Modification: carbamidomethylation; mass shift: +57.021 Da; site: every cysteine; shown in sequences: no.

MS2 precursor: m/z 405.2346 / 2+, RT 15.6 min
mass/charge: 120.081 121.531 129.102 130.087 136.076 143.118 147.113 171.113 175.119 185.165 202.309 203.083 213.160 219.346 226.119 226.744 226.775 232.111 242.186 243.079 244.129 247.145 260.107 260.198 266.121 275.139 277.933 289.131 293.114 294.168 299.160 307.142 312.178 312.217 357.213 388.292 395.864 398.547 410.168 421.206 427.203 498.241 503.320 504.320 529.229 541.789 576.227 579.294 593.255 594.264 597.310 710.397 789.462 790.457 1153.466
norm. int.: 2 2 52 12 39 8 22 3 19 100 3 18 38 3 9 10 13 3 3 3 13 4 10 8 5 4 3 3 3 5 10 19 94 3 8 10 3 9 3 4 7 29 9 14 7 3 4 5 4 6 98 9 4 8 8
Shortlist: {"VIVADHR": 0.99}
Modifications: none
Calculated mass: 808.4555 Da
Precursor error: -1.1 ppm
Bond coverage: 6 of 6
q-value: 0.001
Cleavage: one end was not made by the enzyme
Order not fixed by the main ion series: none
Labelled peaks: 175.119 [y1] | 312.178 [y2] | 427.203 [y3] | 498.241 [y4] | 597.310 [y5] | 299.160 [y5^2] | 710.397 [y6] | 213.160 [b2] | 294.168 [y2-18] | 579.294 [y5-18] | 185.165 [a2] | 143.118 [int(VA-28)] | 171.113 [int(VA)]

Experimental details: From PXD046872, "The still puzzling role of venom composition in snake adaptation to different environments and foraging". The peptides result from digestion with trypsin. For these measurements the instrument was Orbitrap Exploris 480.